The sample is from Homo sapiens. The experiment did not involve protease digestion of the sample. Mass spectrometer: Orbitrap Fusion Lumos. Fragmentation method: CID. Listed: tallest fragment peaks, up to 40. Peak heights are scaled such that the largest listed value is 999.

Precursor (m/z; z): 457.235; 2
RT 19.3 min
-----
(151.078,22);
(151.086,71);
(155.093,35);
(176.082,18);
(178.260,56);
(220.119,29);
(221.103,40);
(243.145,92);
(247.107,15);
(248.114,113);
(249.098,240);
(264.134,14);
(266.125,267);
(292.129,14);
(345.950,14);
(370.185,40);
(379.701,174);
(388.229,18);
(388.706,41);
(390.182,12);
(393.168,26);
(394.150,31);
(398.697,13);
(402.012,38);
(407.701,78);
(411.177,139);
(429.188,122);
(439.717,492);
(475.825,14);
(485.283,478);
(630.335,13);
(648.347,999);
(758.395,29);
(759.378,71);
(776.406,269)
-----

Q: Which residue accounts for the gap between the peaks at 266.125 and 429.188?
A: The observed gap, 163.063, agrees with the residue mass of tyrosine (Y), 163.063.

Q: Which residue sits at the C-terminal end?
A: V (valine).

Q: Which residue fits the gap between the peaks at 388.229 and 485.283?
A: The gap comes to 97.054. The residue that fits is proline (P), residue mass 97.053.

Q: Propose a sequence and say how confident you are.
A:
  HQYPGRGV | almost certain, 99%

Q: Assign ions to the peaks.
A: 388.229 = y4, 485.283 = y5, 243.145 = y5^2, 648.347 = y6, 776.406 = y7, 388.706 = y7^2, 266.125 = b2, 429.188 = b3, 370.185 = b6^2, 398.697 = b7^2, 759.378 = y7-NH3, 248.114 = b2-H2O, 249.098 = b2-NH3, 411.177 = b3-H2O, 390.182 = b7-NH3^2, 264.134 = internal QY-CO, 292.129 = internal QY